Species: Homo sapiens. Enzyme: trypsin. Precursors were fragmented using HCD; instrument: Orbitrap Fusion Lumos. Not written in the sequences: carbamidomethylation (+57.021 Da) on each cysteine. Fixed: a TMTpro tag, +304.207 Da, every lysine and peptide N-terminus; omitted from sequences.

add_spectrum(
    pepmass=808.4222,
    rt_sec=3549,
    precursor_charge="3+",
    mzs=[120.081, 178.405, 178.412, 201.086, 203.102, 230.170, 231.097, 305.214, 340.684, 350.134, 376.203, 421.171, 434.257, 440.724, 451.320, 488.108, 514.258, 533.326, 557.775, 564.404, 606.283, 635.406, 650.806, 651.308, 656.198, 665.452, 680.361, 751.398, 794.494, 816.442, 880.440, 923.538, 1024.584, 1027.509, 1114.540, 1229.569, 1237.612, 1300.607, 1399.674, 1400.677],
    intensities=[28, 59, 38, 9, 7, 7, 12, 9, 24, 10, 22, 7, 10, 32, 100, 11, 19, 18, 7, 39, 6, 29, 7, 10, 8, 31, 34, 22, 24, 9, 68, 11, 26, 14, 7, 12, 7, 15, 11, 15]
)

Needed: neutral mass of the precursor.
The neutral mass is 2422.245 Da, from (m/z − 1.00728) × 3.

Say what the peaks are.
{"451.32": "y1", "880.44": "b5", "564.40": "y2", "680.36": "b3", "665.45": "y3", "120.08": "imm F", "1024.58": "y6", "794.49": "y4", "751.40": "b4", "533.33": "b2", "1300.61": "b9", "1400.68": "b10 isotope", "1027.51": "b6", "231.10": "TE internal", "1229.57": "b8", "923.54": "y5", "1399.67": "b10", "434.26": "b1", "350.13": "FSD internal", "201.09": "AE internal", "816.44": "b5-CH4SO", "305.21": "tag ion", "1114.54": "b7", "203.10": "TE-CO internal", "421.17": "FSDA internal"}

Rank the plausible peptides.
{"EVM[Oxidation]AEFSDAVTEETLK": "99%"}

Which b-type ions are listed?
b1, b2, b3, b4, b5, b6, b7, b8, b9 and b10.

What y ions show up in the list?
y1, y2, y3, y4, y5 and y6.

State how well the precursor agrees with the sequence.
The mass error is +0.5 ppm, as the calculated m/z is 808.4218.